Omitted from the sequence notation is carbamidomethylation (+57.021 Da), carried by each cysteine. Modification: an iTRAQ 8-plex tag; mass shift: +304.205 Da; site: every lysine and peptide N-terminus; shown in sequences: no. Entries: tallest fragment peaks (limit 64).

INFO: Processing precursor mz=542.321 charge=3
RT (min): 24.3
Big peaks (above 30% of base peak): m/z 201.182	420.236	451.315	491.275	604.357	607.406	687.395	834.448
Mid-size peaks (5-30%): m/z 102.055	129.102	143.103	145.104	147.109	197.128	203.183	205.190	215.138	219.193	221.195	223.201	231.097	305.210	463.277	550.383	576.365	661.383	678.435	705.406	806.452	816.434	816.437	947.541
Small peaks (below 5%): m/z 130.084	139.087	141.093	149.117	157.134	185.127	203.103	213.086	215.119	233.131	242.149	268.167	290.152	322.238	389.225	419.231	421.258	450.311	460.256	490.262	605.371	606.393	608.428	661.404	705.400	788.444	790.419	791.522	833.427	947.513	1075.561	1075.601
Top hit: DALTEIAGVK
Confidence: very strong, 99%
PTMs: only the fixed ones; Theoretical neutral mass: 1623.9657 Da; Cleavages seen: 9 of 9; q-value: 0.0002
Annotation: b(5) 834.448 | b(1) 420.236 | b(2) 491.275 | b(4)-H2O 687.395 | y(1) 451.315 | b(3) 604.357 | y(3) 607.406 | y(4) 678.435 | b(4) 705.406 | b(5)-H2O 816.437 | a(3) 576.365 | a(2) 463.277 | y(2) 550.383 | int TE 231.097 | whole tag 305.210 | imm(E) 102.055 | a(5) 806.452 | int LT-H2O 197.128 | b(6) 947.541 | int LT 215.138 | int TE-H2O 213.086 | int AL-CO 157.134 | int AL 185.127 | int TE-CO 203.103 | y(5) 791.522 | int IAG 242.149

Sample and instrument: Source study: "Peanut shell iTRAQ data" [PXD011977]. Sample origin: Arachis hypogaea. Experimental condition: run type: fraction series; material: shell; extract: high-pH reversed-phase peptide fraction; itraq channels: mixed treatment conditions. The digestion used trypsin. For these measurements the instrument was TripleTOF 5600.